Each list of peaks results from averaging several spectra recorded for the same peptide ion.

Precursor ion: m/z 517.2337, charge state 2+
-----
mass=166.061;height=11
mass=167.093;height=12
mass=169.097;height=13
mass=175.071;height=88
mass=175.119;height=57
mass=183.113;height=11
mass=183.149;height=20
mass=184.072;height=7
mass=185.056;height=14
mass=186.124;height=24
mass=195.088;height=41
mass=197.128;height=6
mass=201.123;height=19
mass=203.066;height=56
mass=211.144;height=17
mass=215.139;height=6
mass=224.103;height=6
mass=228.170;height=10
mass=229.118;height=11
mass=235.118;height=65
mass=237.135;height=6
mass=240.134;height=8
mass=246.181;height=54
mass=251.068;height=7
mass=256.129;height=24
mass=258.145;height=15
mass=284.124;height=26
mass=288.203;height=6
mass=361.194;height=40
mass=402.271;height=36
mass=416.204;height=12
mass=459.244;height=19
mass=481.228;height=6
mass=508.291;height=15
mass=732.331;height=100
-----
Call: DSVS(+79.97)YGVVK - 0.80; or DSVSY(+79.97)GVVK - 0.20
Protein match: Fructose-bisphosphate aldolase class 2 (fbaA, P0AB71) | Organism: Escherichia coli
Identified fragments (first sequence):
-----
mass=166.061;height=11 "?"
mass=167.093;height=12 "?"
mass=169.097;height=13 "?"
mass=175.071;height=88 "a2"
mass=175.119;height=57 "?"
mass=183.113;height=11 "?"
mass=183.149;height=20 "?"
mass=184.072;height=7 "?"
mass=185.056;height=14 "b2-H2O"
mass=186.124;height=24 "?"
mass=195.088;height=41 "?"
mass=197.128;height=6 "?"
mass=201.123;height=19 "?"
mass=203.066;height=56 "b2"
mass=211.144;height=17 "?"
mass=215.139;height=6 "?"
mass=224.103;height=6 "?"
mass=228.170;height=10 "y2-H2O"
mass=229.118;height=11 "?"
mass=235.118;height=65 "?"
mass=237.135;height=6 "?"
mass=240.134;height=8 "?"
mass=246.181;height=54 "y2"
mass=251.068;height=7 "?"
mass=256.129;height=24 "?"
mass=258.145;height=15 "?"
mass=284.124;height=26 "b3-H2O"
mass=288.203;height=6 "?"
mass=361.194;height=40 "?"
mass=402.271;height=36 "y4"
mass=416.204;height=12 "y7 2+"
mass=459.244;height=19 "?"
mass=481.228;height=6 "?"
mass=508.291;height=15 "?"
mass=732.331;height=100 "y6"
-----

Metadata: Sample organism: Escherichia coli. The fragmentation method was HCD.